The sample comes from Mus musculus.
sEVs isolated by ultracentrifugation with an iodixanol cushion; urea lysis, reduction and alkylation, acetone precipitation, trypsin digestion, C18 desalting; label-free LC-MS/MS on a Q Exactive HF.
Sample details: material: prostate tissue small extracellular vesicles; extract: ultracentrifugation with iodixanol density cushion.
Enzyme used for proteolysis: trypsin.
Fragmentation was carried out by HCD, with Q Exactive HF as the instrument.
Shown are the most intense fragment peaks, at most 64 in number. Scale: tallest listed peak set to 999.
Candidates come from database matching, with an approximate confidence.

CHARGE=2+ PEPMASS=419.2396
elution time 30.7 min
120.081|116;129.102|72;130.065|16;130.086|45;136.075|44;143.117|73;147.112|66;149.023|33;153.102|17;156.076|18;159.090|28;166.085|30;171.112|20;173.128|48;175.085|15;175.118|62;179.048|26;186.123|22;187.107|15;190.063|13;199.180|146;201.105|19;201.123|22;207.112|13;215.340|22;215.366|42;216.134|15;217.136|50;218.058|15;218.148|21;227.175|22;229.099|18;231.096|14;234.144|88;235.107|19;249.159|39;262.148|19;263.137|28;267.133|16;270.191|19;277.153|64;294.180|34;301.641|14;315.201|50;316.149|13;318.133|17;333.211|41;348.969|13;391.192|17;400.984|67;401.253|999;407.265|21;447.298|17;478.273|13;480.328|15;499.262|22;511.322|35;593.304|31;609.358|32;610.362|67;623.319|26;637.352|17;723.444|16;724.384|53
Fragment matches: 147.112 y1, 294.180 y2, 407.265 y3, 637.352 y5, 724.384 y6, 201.123 b2, 129.102 y1-H2O, 130.086 y1-NH3, 277.153 y2-NH3, 173.128 a2, 120.081 imm. F
Sequence: LSTELFK
Estimated probability: 0.35
Alternatives: LSTEIFK 0.35
Neutral mass: 836.465 Da